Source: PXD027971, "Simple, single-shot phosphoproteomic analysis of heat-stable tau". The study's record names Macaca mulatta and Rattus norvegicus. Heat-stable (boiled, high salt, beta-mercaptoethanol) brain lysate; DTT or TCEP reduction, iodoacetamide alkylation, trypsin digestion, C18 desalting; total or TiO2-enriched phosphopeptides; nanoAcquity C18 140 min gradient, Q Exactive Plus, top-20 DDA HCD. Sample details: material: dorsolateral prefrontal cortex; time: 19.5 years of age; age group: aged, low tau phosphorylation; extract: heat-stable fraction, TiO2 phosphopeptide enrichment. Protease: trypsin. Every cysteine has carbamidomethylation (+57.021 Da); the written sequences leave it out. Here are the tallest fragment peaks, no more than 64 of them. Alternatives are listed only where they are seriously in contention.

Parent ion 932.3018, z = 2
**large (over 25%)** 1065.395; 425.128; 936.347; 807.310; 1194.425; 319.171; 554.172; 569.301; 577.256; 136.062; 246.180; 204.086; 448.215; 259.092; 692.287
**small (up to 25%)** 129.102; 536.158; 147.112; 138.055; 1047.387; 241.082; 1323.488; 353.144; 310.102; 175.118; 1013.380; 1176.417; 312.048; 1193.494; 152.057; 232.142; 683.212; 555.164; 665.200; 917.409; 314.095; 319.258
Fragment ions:
y9	1065.395
y8	936.347
y7	807.310
y10	1194.425
y3	319.171
y5	577.256
y4	448.215
b2	259.092
y6	692.287
y9-18	1047.387
b2-18	241.082
y11	1323.488
y1	175.118
y10-18	1176.417
y2	232.142
Interpretation: EES[+79.9663]DEEEEDDEESGR
Posterior probability: 99%
Calculated mass: 1862.5851 Da
Mass error: +2.1 ppm
Explained intensity: 54%
Cleavages seen: 12 of 14
Organism: Macaca mulatta
Neutral mass: 1862.589 Da